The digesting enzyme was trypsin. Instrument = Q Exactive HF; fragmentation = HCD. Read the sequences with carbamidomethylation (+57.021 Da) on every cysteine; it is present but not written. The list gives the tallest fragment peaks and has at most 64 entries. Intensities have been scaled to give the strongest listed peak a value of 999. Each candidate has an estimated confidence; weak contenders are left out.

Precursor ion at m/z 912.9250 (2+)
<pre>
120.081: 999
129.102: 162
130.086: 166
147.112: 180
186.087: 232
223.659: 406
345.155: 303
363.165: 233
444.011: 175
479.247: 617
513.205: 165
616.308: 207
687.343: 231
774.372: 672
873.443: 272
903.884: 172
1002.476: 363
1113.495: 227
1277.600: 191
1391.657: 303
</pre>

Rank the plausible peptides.
FTNANFQEVSAHTSSGK
Match probability: 99%

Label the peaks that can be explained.
147.112 y1, 479.247 y5, 616.308 y6, 687.343 y7, 774.372 y8, 873.443 y9, 1002.476 y10, 1277.600 y12, 1391.657 y13, 363.165 b3, 129.102 y1-H2O, 130.086 y1-NH3, 1113.495 y11-NH3, 345.155 b3-H2O, 186.087 int. NA, 120.081 immonium F

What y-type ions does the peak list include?
y1, y5, y6, y7, y8, y9, y10, y12 and y13.

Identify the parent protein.
Protein AF-10 (Mllt10, O54826), residues 289 to 305.

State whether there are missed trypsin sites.
Zero.

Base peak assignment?
The signal at m/z 120.081 corresponds to immonium F, namely the immonium ion of phenylalanine.